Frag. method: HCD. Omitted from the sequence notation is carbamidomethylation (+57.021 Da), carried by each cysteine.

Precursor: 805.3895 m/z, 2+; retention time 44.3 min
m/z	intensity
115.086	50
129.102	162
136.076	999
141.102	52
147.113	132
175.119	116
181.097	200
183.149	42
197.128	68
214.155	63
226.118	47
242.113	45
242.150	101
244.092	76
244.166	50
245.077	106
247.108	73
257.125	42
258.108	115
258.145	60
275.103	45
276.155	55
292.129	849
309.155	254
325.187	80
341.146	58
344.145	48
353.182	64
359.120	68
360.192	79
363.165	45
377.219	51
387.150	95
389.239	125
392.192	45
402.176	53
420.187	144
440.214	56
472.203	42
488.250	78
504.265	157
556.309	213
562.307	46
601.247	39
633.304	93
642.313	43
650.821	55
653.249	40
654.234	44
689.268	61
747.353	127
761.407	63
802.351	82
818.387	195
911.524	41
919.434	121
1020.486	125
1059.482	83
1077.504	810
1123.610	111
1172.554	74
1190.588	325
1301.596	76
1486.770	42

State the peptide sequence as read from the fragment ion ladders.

The precursor, m/z 805.3895 with charge state 2+, has neutral mass 1608.764 Da.

Stepping through the y ions from the C-terminus, beginning from water plus a proton (19.018):
y1 147.113: +128.095 = K
y2 276.155: +129.042 = E
y3 389.239: +113.084 = L/I
y4 504.265: +115.026 = D
y5 633.304: +129.039 = E
y6 747.353: +114.049 = N
y7 818.387: +71.034 = A
y8 919.434: +101.047 = T
y9 1020.486: +101.052 = T
y10 1077.504: +57.018 = G
y11 1190.588: +113.084 = L/I
From the last y ion to the whole peptide (MH+): 419.18 = unidentified residues

b series, reading in from the N-terminus, initial value a proton (1.007):
b(n) 292.129: +291.122 = a mass that would fit Q + Y
b(n) 420.187: +128.058 = Q

From these steps alone: [291.122 Da]QLGTTANEDLEK. I and L are not distinguished.

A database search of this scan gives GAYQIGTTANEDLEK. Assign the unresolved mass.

291.122: GAY, 291.122 by calculation
Its calculated mass is 1608.763 Da, and the precursor gives 1608.764.

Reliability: high
Peaks accounted for: y_1-H2O at 129.102, immonium Y at 136.076, y_1 at 147.113, int. QI-CO at 214.155, int. QI at 242.150, int. NE at 244.092, int. ED at 245.077, y_2-H2O at 258.145, y_2 at 276.155, b_3 at 292.129, int. NED at 359.120, int. AYQ at 363.165, y_3 at 389.239, a_4 at 392.192, b_4-H2O at 402.176, b_4 at 420.187, int. NEDL at 472.203, y_4 at 504.265, y_5 at 633.304, y_12-H2O 2+ at 650.821, y_6 at 747.353, y_7 at 818.387, y_8 at 919.434, y_9 at 1020.486, y_10 at 1077.504, y_11 at 1190.588